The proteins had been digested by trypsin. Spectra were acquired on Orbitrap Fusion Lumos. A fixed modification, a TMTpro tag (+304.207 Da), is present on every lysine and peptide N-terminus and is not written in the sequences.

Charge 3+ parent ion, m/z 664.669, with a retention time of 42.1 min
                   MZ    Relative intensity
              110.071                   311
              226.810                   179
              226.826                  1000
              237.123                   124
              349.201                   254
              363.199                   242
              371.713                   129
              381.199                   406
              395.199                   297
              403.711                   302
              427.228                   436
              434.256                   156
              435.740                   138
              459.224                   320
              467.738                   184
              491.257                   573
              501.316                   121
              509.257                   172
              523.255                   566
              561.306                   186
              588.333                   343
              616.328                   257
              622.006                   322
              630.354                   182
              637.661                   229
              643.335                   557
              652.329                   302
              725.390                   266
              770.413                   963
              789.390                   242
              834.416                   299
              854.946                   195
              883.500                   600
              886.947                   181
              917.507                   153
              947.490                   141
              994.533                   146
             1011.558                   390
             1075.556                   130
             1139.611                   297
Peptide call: EM(+15.99)AHQQIGM(+15.99)EVLNR
Confidence in the match: 0.99
Modifications: oxidation on M2 and oxidation on M9; Elemental formula: C76[13C]7H139N23[15N]2O27S2; Theoretical neutral mass: 1990.9889 Da; Bond coverage: 8 of 13; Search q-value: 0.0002; Measured neutral mass: 1990.985 Da; Residues the ladder does not order: M2-A3, G8-M9, V11-R14
Peaks accounted for: 501.316 y4, 630.354 y5, 834.416 y7, 947.490 y8, 1075.556 y9, 434.256 b1, 652.329 b3, 789.390 b4, 395.199 b4++, 459.224 b5++, 523.255 b6++, 770.413 y7-CH4SO, 883.500 y8-CH4SO, 1011.558 y9-CH4SO, 1139.611 y10-CH4SO, 588.333 b3-CH4SO, 725.390 b4-CH4SO, 643.335 prec-CH4SO+++, 427.228 int QQIG, 110.071 imm H